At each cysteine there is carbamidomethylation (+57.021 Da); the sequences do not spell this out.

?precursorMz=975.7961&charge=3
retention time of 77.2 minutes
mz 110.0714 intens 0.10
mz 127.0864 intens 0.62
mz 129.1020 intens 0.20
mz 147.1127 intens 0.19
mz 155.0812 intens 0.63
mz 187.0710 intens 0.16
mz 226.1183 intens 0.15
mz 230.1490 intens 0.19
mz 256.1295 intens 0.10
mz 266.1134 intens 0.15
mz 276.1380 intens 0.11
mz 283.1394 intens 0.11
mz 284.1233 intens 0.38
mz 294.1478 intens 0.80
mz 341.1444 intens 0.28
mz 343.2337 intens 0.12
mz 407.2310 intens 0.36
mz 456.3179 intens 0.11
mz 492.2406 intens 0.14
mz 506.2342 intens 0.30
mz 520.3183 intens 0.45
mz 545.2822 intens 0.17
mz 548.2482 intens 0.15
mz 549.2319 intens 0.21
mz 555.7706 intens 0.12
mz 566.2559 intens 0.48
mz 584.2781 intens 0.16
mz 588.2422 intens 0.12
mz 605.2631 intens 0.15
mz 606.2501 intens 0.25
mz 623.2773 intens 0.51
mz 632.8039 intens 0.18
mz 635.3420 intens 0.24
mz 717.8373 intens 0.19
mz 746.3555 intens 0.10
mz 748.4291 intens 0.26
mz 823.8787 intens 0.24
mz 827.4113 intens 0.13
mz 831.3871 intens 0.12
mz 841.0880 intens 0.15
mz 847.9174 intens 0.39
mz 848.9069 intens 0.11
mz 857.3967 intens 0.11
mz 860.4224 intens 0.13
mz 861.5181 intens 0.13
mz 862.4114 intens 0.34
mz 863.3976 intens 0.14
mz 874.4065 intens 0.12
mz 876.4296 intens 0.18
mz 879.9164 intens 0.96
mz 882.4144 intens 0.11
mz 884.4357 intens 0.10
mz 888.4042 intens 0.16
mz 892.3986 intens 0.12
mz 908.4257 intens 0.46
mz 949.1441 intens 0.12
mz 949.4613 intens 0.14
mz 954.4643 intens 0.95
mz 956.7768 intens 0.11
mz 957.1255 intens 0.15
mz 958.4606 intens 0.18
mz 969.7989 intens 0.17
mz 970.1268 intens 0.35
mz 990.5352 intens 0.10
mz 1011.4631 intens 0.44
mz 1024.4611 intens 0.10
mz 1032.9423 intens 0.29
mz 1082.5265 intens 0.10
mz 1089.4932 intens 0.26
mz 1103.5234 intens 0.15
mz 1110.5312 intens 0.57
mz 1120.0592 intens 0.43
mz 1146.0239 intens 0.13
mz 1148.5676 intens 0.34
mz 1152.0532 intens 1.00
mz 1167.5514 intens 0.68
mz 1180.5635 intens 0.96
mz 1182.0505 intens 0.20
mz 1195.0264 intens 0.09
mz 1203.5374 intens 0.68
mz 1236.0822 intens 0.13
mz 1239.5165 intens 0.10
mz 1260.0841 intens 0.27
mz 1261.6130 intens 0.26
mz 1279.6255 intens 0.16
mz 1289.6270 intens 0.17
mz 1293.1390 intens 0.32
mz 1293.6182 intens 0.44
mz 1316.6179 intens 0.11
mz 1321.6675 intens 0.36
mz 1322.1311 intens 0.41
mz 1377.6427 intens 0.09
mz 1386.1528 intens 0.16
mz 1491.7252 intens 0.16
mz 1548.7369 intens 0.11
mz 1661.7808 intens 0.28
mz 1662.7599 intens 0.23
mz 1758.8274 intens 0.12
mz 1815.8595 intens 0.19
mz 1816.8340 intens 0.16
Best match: GPEGPQGPPGHVGPP[Oxidation]GPDECEILDIIM[Oxidation]K
P(correct): 80%
Alternatives: PGEGPQGPPGHVGPP[Oxidation]GPDECEILDIIM[Oxidation]K - 10%
Observed mass: 2924.366 Da
Ion assignments under the best match:
110.0714 imm H
127.0864 a2
129.1020 y1-H2O
147.1127 y1
155.0812 b2
187.0710 EG internal
226.1183 PQ internal
230.1490 y2-CH4SO
256.1295 a3
266.1134 b3-H2O
276.1380 y2-H2O
283.1394 GPQ internal
284.1233 b3
294.1478 y2
341.1444 b4
343.2337 y3-CH4SO
407.2310 y3
456.3179 y4-CH4SO
506.2342 b11++
520.3183 y4
545.2822 PPGHVG internal
548.2482 b6-H2O
549.2319 b6-NH3
555.7706 b12++
566.2559 b6
584.2781 b13++
605.2631 b7-H2O
606.2501 b7-NH3
623.2773 b7
632.8039 b14++
635.3420 y5
717.8373 b16++
746.3555 y12++
748.4291 y6
823.8787 b18++
831.3871 y14++
847.9174 y15-CH4SO++
861.5181 y7
874.4065 b10
876.4296 y16-CH4SO++
879.9164 y15++
888.4042 b19++
908.4257 y16++
954.4643 precursor-CH4SO+++
969.7989 precursor-H2O+++
970.1268 precursor-NH3+++
1011.4631 b11
1032.9423 b21++
1089.4932 b22++
1103.5234 y20++
1110.5312 b12
1120.0592 y21-CH4SO++
1146.0239 b23++
1148.5676 y22-CH4SO++
1152.0532 y21++
1167.5514 b13
1180.5635 y22++
1195.0264 b24-NH3++
1203.5374 b24++
1236.0822 y23-NH3++
1260.0841 b25++
1261.6130 y10-H2O
1279.6255 y10
1316.6179 b26++
1377.6427 b15
1386.1528 y26++
1548.7369 y13
1661.7808 y14
1758.8274 y15
1815.8595 y16

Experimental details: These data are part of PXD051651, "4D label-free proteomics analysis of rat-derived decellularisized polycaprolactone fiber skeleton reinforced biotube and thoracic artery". Species sampled: Rattus norvegicus. Sample details: material: decellularized polycaprolactone fiber reinforced biotube. Enzymatic digestion was performed using trypsin. The fragmentation method was HCD, and the measurements were made on Orbitrap Fusion.